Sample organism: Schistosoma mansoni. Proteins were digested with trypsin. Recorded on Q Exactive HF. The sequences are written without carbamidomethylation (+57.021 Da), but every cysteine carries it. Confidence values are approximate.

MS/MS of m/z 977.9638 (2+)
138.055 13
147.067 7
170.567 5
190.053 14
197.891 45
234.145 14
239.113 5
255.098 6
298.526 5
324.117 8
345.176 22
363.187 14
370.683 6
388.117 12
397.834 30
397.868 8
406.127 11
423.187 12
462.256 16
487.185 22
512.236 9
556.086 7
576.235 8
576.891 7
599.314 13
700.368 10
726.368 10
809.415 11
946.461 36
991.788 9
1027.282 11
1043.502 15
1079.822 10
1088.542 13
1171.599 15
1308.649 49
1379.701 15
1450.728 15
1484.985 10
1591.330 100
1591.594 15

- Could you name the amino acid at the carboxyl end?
  Lysine, i.e. K.

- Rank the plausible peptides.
  [+42.0106]-M[+15.9949]ESVAAHKDEVTHVESK 99%

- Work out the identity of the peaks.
  190.053 (b1), 234.145 (y2), 255.098 (b2-CH4SO), 345.176 (y3-H2O), 363.187 (y3), 388.117 (b3-H2O), 406.127 (b3), 462.256 (y4), 487.185 (b4-H2O), 512.236 (b5-CH4SO), 576.235 (b5), 599.314 (y5), 700.368 (y6), 1043.502 (y9), 1171.599 (y10), 1308.649 (y11), 1379.701 (y12), 1450.728 (y13)

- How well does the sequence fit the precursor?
  Taking 977.9624 as the calculated m/z, the error equals +1.5 ppm.

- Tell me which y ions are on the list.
  y2, y3, y4, y5, y6, y9, y10, y11, y12 and y13.

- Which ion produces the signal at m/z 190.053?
  The m/z 190.053 peak is b1, meaning the first residue (M), charge 1+.

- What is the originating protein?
  Putative prothymosin alpha-B (A0A3Q0KEN6), residues 1 to 17; number of other genes with the same peptide: 1.